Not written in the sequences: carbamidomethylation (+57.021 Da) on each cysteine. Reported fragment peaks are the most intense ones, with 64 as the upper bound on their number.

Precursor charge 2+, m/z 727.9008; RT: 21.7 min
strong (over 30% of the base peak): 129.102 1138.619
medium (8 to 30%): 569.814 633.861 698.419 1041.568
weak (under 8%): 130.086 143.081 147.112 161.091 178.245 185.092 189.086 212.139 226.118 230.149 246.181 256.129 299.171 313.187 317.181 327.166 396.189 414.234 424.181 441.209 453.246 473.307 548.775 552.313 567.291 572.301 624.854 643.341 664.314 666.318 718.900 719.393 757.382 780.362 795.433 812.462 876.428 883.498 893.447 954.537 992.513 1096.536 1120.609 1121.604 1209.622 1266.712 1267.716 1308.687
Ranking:
1. STKPSAANPQGGIVK (confidence 99%)
PTMs: none
Chemical formula: C62H107N19O21
Calculated mass: 1453.7889 Da
Error: -1.3 ppm
Bonds covered: 11 of 14
From protein: Large ribosomal subunit protein uL24 (rplX, A0A0S3UJ97)
Residues: 54-68
Measured neutral mass: 1453.787 Da
Order taken from the database: S1-T2, P9-Q10
Annotation:
y12	1138.619
y1-H2O	129.102
y7	698.419
y13^2	633.861
y12^2	569.814
y11	1041.568
y9	883.498
y8	812.462
b3-H2O	299.171
y10	954.537
TK internal	230.149
y2	246.181
y12-H2O iso1	1121.604
y12-H2O	1120.609
y1	147.112
b3	317.181
y5	473.307
b13	1209.622
b2	189.086
b8	757.382
PSAAN internal	441.209
b12	1096.536
a2	161.091
p-NH3^2	719.393
PQGGIV internal	552.313
y13-H2O^2	624.854
b4	414.234
PSA internal	256.129
y1-NH3	130.086
PQGGI internal	453.246
TK-H2O internal	212.139
y13 iso1	1267.716
b6	572.301
p-H2O^2	718.900
b7	643.341
PSAA internal	327.166
y13	1266.712
PS internal	185.092
y8-NH3	795.433
b14	1308.687
b12^2	548.775
KPS internal	313.187
AA internal	143.081
PQ internal	226.118

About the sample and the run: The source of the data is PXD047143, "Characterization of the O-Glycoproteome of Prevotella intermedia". The origin of the sample is Prevotella intermedia ATCC 25611 = DSM 20706. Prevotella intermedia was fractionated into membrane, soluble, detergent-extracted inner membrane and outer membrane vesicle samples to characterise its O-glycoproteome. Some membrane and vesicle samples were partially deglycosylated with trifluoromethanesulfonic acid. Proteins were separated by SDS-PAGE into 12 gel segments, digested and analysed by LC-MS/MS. Sample conditions: strain: ATCC 25611. Protease: trypsin. Instrument of acquisition: Orbitrap Fusion Lumos.